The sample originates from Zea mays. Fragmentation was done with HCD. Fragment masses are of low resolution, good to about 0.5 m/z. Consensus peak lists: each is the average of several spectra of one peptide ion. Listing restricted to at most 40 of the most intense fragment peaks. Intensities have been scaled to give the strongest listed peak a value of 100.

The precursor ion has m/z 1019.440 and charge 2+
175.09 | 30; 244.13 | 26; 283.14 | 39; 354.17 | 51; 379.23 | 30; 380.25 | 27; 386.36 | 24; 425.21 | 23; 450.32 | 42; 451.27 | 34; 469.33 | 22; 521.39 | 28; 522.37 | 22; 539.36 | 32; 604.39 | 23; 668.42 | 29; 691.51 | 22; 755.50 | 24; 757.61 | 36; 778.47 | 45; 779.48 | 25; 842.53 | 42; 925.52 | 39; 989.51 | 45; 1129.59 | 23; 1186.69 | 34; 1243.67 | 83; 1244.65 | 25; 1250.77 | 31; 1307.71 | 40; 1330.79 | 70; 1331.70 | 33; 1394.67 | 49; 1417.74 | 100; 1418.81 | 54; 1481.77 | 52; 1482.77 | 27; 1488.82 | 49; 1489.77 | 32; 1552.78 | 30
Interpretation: DQGGGAASSGGGFFSSFAAGM[+15.9949]R [almost certain]
Chemical formula: C85H124N26O31S
Backbone bonds with an ion: 14 of 21
Identified fragments:
175.09 | 30 (y1); 244.13 | 26 (b2); 283.14 | 39 (b3-18); 354.17 | 51 (unknown); 379.23 | 30 (y3); 380.25 | 27 (unknown); 386.36 | 24 (unknown); 425.21 | 23 (unknown); 450.32 | 42 (y4); 451.27 | 34 (unknown); 469.33 | 22 (b6-17); 521.39 | 28 (y5); 522.37 | 22 (unknown); 539.36 | 32 (b7-18); 604.39 | 23 (unknown); 668.42 | 29 (y6); 691.51 | 22 (unknown); 755.50 | 24 (y7); 757.61 | 36 (unknown); 778.47 | 45 (unknown); 779.48 | 25 (unknown); 842.53 | 42 (y8); 925.52 | 39 (unknown); 989.51 | 45 (y9); 1129.59 | 23 (unknown); 1186.69 | 34 (unknown); 1243.67 | 83 (unknown); 1244.65 | 25 (unknown); 1250.77 | 31 (y12); 1307.71 | 40 (y13); 1330.79 | 70 (unknown); 1331.70 | 33 (unknown); 1394.67 | 49 (y14); 1417.74 | 100 (unknown); 1418.81 | 54 (unknown); 1481.77 | 52 (y15); 1482.77 | 27 (y15 isotope); 1488.82 | 49 (unknown); 1489.77 | 32 (unknown); 1552.78 | 30 (y16)